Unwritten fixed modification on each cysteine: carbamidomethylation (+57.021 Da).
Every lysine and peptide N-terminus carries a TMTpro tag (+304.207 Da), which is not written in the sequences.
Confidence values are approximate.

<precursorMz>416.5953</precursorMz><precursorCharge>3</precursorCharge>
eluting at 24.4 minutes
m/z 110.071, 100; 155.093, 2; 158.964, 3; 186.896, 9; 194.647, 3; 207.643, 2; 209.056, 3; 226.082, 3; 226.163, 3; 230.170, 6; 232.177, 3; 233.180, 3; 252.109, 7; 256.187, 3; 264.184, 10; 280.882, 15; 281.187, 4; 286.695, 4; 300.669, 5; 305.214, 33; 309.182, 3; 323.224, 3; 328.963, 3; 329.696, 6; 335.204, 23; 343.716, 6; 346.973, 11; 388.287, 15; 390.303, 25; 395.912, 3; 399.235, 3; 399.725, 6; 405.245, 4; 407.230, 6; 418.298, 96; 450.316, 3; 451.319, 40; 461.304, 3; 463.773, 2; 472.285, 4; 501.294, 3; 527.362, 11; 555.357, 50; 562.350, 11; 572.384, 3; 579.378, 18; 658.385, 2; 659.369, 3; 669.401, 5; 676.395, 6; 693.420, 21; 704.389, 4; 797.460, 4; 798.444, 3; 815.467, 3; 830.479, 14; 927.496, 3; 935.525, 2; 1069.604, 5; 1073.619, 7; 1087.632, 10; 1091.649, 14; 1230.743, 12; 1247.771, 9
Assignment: IGGHAGK
ID confidence: 45%
Peak identities:
451.319: y1
226.163: y1++
579.378: y3
830.479: y6
418.298: b1
669.401: b4
335.204: b4++
797.460: b6
399.235: b6++
562.350: y3-NH3
407.230: y6-NH3++
390.303: a1
1247.771: precursor
252.109: internal GGH
110.071: H immonium
305.214: whole tag

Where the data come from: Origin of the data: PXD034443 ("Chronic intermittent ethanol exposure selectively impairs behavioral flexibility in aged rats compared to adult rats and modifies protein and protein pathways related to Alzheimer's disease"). The sample was taken from Rattus norvegicus. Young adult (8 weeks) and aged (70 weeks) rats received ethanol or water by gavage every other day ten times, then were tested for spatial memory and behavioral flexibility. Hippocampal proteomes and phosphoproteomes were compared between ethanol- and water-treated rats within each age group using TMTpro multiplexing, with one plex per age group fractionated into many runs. Sample conditions: material: hippocampus; time: aged (70 weeks old at start); tmt mix: ethanol gavage and water gavage rats; fraction: 11. The proteins underwent trypsin digestion. Instrument of acquisition: Q Exactive HF.